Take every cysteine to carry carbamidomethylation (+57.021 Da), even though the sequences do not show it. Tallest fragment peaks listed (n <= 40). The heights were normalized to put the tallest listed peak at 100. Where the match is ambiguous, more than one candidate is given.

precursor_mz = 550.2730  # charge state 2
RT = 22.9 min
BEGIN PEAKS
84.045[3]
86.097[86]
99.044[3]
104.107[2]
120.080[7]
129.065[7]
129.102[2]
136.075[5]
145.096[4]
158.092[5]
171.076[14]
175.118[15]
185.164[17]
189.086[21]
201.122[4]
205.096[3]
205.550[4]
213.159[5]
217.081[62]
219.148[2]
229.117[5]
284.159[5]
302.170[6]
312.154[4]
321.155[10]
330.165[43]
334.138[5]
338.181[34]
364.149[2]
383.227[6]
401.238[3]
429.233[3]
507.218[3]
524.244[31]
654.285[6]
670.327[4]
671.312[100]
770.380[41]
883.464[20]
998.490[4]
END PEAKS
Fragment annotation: y1 = 175.118, y2 = 338.181, y4 = 524.244, y5 = 671.312, y6 = 770.380, y7 = 883.464, y8 = 998.490, b2 = 217.081, b3 = 330.165, b4 = 429.233, y1-17 = 158.092, y2-17 = 321.155, y4-17 = 507.218, y5-17 = 654.285, b3-18 = 312.154, a2 = 189.086, a3 = 302.170, a4 = 401.238, internal LV-28 = 185.164, internal DL-28 = 201.122, internal FG = 205.096, internal LV = 213.159, internal DL = 229.117, internal FGQ(deam) = 334.138, Imm-L/I = 86.097, Imm-F = 120.080, Imm-Y = 136.075
Candidate: TDLVFGQ(deam)YR
Assignment confidence: 98%
Alternatives: none
Formula: C50H74N12O16; Monoisotopic mass: 1098.5346 Da; Precursor error: -2.8 ppm; Source protein: 2-oxoisovalerate dehydrogenase subunit alpha, mitochondrial (Bckdha, P50136); Observed mass: 1098.531 Da; Order not shown by the fragments: G6-Q7

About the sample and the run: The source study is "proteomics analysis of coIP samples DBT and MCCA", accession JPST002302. Sample from Mus musculus. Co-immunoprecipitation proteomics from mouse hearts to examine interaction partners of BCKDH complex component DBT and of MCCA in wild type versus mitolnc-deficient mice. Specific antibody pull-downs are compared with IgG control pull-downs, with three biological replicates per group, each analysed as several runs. The proteins had been digested by trypsin. Data were collected with HCD fragmentation on Q Exactive.